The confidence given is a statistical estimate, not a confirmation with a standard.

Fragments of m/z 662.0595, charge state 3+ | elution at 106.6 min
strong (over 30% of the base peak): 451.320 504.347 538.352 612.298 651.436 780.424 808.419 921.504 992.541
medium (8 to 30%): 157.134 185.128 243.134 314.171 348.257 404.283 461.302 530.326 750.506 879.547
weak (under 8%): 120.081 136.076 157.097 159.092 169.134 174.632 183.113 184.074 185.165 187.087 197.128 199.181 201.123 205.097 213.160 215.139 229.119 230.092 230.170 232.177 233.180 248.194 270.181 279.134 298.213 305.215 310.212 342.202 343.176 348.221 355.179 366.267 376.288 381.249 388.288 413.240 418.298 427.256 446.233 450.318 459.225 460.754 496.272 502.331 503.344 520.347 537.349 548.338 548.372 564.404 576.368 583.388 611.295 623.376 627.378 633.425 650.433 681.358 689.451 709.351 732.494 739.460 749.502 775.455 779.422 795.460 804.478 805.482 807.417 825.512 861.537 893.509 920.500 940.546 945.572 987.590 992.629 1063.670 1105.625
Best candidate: (tmtpro)-VGC(triox)PVLALEVLSK(tmtpro), probability 90%
Error: -0.2 ppm
Share of listed intensity explained: 76%
Backbone bonds with an ion: 12 of 12
From protein: Dmx-like 2 (Dmxl2, F1M3W5)
Annotated peaks: 451.320 is y1, 538.352 is y2, 651.436 is y3, 750.506 is y4, 879.547 is y5, 992.629 is y6, 1063.670 is y7, 404.283 is b1, 461.302 is b2, 612.298 is b3, 709.351 is b4, 808.419 is b5, 921.504 is b6, 992.541 is b7, 1105.625 is b8, 520.347 is y2-H2O, 633.425 is y3-H2O, 732.494 is y4-H2O, 861.537 is y5-H2O, 376.288 is a1, 681.358 is a4, 780.424 is a5, 893.509 is a6, 157.134 is LA-CO internal, 169.134 is PV-CO internal, 183.113 is LS-H2O internal, 185.128 is LA internal, 185.165 is VL-CO internal, 197.128 is PV internal, 201.123 is LS internal, 213.160 is VL internal, 215.139 is LE-CO internal, 229.119 is EV internal, 243.134 is LE internal, 298.213 is LAL internal, 310.212 is PVL internal, 314.171 is ALE internal, 342.202 is LEV internal, 381.249 is PVLA internal, 413.240 is ALEV internal, 427.256 is LALE internal, 623.376 is PVLALE internal, 305.215 is intact tag

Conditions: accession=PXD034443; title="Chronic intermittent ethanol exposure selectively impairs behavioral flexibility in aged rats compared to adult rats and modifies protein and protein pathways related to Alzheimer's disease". The sample derives from Rattus norvegicus. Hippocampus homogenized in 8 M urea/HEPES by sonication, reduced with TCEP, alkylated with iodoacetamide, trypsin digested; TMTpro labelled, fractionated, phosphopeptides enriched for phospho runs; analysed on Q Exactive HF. Recorded for this sample: material: hippocampus; time: aged (70 weeks old at start); tmt mix: ethanol gavage and water gavage rats; fraction: 11. Protein cleavage by trypsin. The instrument in this experiment was Q Exactive HF.